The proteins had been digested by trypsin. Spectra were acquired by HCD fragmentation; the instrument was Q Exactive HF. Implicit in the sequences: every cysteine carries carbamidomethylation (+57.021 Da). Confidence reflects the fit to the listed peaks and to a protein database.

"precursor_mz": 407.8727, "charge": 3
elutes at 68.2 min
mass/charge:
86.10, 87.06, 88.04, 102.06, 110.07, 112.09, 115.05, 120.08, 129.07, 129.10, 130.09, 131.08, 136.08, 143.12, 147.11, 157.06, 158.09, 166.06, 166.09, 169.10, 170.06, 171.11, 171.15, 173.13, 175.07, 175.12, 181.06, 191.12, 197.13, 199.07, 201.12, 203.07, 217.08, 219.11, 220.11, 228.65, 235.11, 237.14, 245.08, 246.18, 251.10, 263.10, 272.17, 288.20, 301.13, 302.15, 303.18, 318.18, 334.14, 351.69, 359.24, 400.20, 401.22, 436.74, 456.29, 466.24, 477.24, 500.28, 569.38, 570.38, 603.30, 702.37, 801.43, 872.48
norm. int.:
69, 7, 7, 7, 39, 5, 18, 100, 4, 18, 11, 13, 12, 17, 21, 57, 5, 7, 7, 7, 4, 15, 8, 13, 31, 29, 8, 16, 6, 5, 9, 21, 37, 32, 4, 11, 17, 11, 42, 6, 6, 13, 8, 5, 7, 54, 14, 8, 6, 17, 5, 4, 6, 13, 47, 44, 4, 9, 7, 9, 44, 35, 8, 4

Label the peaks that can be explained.
imm(D) (88.04), imm(H) (110.07), imm(R-NH3) (112.09), imm(F) (120.08), AG internal (129.07), imm(Y) (136.08), AV-CO internal (143.12), y1-NH3 (158.09), AV internal (171.11), a2 (175.07), y1 (175.12), FA-CO internal (191.12), b2 (203.07), FA internal (219.11), YA internal (235.11), VH internal (237.14), DF internal (263.10), HY internal (301.13), y5(2+) (302.15), y3 (303.18), FAV internal (318.18), DFA internal (334.14), y6(2+) (351.69), VHY internal (400.20), y7(2+) (401.22), y8(2+) (436.74), y4 (466.24), y5 (603.30), y6 (702.37), y7 (801.43), y8 (872.48)

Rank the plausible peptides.
  SDFAVVHYAGR, near certain